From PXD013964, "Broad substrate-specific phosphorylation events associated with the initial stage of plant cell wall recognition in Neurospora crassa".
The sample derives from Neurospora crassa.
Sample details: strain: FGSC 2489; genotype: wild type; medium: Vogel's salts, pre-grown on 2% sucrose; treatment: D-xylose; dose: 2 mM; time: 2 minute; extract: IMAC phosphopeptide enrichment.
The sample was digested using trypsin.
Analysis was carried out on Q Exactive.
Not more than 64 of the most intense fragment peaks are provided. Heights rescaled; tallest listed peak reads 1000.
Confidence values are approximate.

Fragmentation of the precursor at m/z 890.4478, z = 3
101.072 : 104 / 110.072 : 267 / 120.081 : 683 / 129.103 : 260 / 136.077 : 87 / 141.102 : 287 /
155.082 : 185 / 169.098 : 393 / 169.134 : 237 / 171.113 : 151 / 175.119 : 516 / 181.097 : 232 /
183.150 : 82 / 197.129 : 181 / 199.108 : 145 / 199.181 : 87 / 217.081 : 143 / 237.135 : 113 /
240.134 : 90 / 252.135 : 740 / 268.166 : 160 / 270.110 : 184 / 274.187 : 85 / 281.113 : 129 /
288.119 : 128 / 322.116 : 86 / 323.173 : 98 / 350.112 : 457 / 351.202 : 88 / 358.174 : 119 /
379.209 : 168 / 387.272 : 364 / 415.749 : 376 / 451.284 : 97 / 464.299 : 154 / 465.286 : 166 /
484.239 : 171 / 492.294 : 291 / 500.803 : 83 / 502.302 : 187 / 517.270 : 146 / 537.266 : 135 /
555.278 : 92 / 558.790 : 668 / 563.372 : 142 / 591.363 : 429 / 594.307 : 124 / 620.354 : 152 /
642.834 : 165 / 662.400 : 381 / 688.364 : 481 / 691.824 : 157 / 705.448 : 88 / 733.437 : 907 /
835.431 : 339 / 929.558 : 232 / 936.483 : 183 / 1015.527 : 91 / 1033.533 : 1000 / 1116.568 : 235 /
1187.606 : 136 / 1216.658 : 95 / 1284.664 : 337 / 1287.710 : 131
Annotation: 101.072 = immonium Q, 110.072 = immonium H, 120.081 = immonium F, 141.102 = internal AP-CO, 169.098 = internal AP, 169.134 = internal PV-CO, 171.113 = internal VA, 175.119 = y1, 181.097 = internal PT-H2O, 197.129 = internal PV, 199.108 = internal PT, 199.181 = a2, 217.081 = internal TD, 237.135 = internal HV, 240.134 = internal AAP, 268.166 = internal APV, 270.110 = internal ATD-H2O, 274.187 = y2, 288.119 = internal ATD, 350.112 = internal PAT[Phospho], 379.209 = internal LQH, 387.272 = y3, 415.749 = b8^2, 464.299 = a4, 465.286 = b9^2, 484.239 = internal PVATD, 492.294 = b4, 500.803 = b10^2, 502.302 = y4, 517.270 = y9^2, 555.278 = internal PVATDA, 558.790 = y10-H3PO4^2, 563.372 = a5, 591.363 = b5, 594.307 = y11-H3PO4^2, 642.834 = y12-H3PO4^2, 662.400 = b6, 688.364 = y6, 691.824 = y12^2, 733.437 = b7, 835.431 = y7, 929.558 = b9, 936.483 = y8, 1015.527 = y9-H2O, 1033.533 = y9, 1116.568 = y10-H3PO4, 1187.606 = y11-H3PO4, 1284.664 = y12-H3PO4, 1287.710 = b13
Best match: ILQHVAAPVATDAPAT[Phospho]PTFGEDLVR
How sure: high
Chemical formula: C116H186N31O39P | Monoisotopic mass: 2668.3262 Da | Precursor mass error: -1.7 ppm | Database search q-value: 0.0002 | Species: Neurospora crassa | Measured neutral mass: 2668.322 Da | Order not fixed by the main ion series: I1-H4, T11-A13, P14-T16, G20-E21